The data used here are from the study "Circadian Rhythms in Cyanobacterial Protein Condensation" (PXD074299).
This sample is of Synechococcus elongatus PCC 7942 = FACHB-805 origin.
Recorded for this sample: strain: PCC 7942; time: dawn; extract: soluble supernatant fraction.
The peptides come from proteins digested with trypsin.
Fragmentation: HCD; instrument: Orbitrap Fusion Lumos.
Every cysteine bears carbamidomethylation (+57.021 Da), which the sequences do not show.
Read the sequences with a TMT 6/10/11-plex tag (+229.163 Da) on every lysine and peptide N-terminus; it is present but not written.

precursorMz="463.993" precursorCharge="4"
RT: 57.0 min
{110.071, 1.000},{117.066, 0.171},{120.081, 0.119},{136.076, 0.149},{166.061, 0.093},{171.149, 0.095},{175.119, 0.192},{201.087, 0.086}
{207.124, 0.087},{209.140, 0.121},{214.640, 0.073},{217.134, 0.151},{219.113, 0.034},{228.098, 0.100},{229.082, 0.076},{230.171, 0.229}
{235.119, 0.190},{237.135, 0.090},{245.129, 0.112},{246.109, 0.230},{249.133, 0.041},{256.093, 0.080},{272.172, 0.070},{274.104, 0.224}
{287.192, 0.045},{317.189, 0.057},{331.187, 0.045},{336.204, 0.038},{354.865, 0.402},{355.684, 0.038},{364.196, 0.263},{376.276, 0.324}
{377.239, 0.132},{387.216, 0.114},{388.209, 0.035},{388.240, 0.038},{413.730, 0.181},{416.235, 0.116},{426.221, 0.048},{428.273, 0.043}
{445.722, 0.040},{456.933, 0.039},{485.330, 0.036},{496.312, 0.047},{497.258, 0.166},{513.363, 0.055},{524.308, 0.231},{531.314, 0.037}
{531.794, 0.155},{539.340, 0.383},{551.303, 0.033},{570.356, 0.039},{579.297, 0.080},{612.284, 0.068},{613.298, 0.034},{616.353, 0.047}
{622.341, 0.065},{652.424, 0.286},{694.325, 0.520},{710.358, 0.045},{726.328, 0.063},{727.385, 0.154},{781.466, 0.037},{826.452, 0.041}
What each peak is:
y1 +R: 175.119
y2 +P: 272.172
y3 +R: 428.273
y3++: 214.640
y6 +PSD: 727.385
y6++: 364.196
y7 +V: 826.452
y7++: 413.730
y9++ +HV: 531.794
y9+++: 354.865
y10+++ +P: 387.216
b1 +G: 287.192
b2 +E: 416.235
b3 +Y: 579.297
b4 +D: 694.325
y6-NH3: 710.358
y6-NH3++: 355.684
a2: 388.240
a3: 551.303
int(PH-CO): 207.124
int(HV-CO): 209.140
int(PH): 235.119
int(HV): 237.135
int(HVV): 336.204
H immonium: 110.071
Y immonium: 136.076
whole tag: 230.171
Call: GEYDPHVVPSDRPR - 99%
PTMs: only the fixed ones; Molecular formula: C78[13C]4H126N23[15N]O25; Intensity explained: 53%; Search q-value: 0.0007; Organism: Synechococcus elongatus; Neutral mass: 1851.943 Da; Stretches of unproven order: H6-V7, P9-D11